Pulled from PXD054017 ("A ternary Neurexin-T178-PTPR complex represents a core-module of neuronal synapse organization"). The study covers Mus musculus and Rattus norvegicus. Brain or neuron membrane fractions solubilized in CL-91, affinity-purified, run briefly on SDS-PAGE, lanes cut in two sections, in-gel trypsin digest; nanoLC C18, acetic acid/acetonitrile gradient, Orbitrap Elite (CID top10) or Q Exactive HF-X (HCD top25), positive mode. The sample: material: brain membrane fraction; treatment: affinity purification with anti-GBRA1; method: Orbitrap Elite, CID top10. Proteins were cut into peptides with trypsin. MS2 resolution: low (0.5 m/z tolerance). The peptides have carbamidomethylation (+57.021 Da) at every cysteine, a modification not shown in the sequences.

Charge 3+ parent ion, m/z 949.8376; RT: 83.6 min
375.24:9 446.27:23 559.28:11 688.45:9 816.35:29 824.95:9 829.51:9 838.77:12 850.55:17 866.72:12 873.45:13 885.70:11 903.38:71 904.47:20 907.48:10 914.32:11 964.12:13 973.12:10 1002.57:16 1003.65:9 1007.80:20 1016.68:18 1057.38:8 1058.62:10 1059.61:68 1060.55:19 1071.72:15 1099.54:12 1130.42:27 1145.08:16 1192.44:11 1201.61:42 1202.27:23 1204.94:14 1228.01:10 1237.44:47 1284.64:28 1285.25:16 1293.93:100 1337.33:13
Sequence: AEMDVRNAIVLFSLSAAGVSQELAISR 0.99
Mods: none
Elemental formula: C123H207N35O40S
Calculated monoisotopic mass: 2846.4960 Da
Observed mass: 2846.491 Da
Residues whose order the peaks leave open: A1-V10, L11-S15, S20-Q21
Fragment assignments: {"y3": 375.24, "y4": 446.27, "y5": 559.28, "y6": 688.45, "b7 or y7": 816.35, "b16-H2O²⁺": 850.55, "y8": 903.38, "y8 iso1": 904.47, "b19-H2O²⁺": 964.12, "b19²⁺": 973.12, "y9": 1002.57, "y9 iso1": 1003.65, "y20²⁺ or b20²⁺": 1016.68, "y10": 1059.61, "y10 iso1": 1060.55, "b21-H2O²⁺": 1071.72, "b10": 1099.54, "b22²⁺": 1145.08, "y12": 1201.61, "b24²⁺": 1237.44, "b25-H2O²⁺": 1284.64, "b25²⁺": 1293.93, "b26²⁺": 1337.33}